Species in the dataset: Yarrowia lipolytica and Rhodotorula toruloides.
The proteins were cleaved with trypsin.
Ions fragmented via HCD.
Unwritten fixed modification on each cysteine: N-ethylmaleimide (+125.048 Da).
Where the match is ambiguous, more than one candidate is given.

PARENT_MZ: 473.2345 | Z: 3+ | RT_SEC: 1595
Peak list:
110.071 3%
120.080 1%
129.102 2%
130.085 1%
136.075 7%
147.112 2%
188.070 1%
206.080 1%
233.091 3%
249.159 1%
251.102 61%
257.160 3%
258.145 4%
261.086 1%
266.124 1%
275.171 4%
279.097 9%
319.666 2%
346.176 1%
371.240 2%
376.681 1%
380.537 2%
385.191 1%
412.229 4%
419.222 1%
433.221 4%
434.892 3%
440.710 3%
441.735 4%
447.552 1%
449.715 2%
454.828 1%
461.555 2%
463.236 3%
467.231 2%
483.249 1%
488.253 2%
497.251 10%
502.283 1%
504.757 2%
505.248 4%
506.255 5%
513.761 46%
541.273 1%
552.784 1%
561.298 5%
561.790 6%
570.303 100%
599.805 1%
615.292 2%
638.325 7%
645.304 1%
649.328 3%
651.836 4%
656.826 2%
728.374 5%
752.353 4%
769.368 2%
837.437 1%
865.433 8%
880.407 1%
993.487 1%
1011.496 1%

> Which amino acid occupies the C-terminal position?
It is lysine (K).

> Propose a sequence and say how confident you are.
DYITRMPEHQK (0.99)

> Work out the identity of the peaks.
110.07: immonium H; 129.10: y(1)-H2O; 130.09: y(1)-NH3; 136.08: immonium Y; 147.11: y(1); 251.10: a(2); 257.16: y(2)-H2O; 258.15: y(2)-NH3; 261.09: b(2)-H2O; 266.12: internal HQ; 275.17: y(2); 279.10: b(2); 319.67: y(5)++; 371.24: internal ITR; 380.54: y(9)+++; 385.19: y(6)++; 412.23: y(3); 434.89: y(10)+++; 463.24: y(7)++; 467.23: p-H2O+++; 502.28: internal ITRM; 504.76: y(8)-H2O++; 505.25: y(8)-NH3++; 513.76: y(8)++; 541.27: y(4); 561.30: y(9)-H2O++; 561.79: y(9)-NH3++; 570.30: y(9)++; 638.33: y(5); 649.33: b(5); 651.84: y(10)++; 769.37: y(6)